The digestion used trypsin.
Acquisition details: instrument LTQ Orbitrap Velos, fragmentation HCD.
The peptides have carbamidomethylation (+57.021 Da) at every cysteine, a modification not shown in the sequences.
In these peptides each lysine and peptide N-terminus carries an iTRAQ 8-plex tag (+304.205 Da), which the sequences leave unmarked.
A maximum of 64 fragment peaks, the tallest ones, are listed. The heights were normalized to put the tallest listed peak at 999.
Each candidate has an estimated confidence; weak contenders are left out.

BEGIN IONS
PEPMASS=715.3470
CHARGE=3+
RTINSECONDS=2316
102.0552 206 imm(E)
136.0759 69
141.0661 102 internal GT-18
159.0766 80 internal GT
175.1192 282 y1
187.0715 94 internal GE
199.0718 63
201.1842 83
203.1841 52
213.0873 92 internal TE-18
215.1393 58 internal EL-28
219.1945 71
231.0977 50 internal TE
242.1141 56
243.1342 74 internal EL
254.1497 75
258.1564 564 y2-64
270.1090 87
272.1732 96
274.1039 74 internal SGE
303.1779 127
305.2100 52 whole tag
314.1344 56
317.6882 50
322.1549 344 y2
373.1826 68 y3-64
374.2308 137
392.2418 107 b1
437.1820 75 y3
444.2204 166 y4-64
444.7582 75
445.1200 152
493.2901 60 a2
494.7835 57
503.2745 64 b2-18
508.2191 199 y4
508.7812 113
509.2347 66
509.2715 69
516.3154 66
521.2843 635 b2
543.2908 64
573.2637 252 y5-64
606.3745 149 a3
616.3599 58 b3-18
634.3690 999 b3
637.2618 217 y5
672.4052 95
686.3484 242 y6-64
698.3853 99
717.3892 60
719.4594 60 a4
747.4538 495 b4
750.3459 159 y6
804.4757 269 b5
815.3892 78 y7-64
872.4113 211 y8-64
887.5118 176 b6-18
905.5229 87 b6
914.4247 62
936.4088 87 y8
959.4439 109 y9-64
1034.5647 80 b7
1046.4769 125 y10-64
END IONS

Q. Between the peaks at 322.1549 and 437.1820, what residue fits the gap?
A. Difference 115.0271, in line with aspartate (D) (residue mass 115.0269).

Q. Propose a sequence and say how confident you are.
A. SELLGTESSGELEADM[+15.9949]R
Confidence in the match: 0.99